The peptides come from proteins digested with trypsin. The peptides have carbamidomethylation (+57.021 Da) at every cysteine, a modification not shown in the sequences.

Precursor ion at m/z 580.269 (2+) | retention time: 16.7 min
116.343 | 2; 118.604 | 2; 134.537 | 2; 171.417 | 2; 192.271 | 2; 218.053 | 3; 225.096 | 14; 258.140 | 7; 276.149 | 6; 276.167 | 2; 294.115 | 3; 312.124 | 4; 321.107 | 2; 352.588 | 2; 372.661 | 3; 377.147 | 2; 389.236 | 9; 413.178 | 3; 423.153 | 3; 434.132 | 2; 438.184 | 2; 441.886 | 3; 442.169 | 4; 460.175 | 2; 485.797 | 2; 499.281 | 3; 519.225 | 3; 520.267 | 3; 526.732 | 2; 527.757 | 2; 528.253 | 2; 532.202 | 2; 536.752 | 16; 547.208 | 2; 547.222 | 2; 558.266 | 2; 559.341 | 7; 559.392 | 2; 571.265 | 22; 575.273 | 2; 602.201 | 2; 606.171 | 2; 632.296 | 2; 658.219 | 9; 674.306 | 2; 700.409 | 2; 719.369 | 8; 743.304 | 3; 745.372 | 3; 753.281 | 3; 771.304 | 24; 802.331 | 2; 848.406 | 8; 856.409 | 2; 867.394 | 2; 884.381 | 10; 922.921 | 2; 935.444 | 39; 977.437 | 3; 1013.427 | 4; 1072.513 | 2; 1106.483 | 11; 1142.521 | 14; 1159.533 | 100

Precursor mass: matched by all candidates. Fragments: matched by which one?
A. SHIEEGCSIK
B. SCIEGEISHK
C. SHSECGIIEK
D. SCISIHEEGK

Candidate C: SHSECGIIEK.

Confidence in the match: 99%
Identified fragments:
  225.096 b2
  258.140 y2-H2O
  276.149 y2
  294.115 b3-H2O
  312.124 b3
  377.147 b7-H2O^2
  389.236 y3
  423.153 b4-H2O
  434.132 internal SECG
  527.757 y9-H2O^2
  528.253 y9-H2O^2 M+1
  536.752 y9^2
  559.341 y5
  571.265 precursor-H2O^2
  658.219 b6
  719.369 y6
  743.304 a7
  753.281 b7-H2O
  771.304 b7
  848.406 y7
  884.381 b8
  935.444 y8
  1013.427 b9
  1072.513 y9
  1159.533 precursor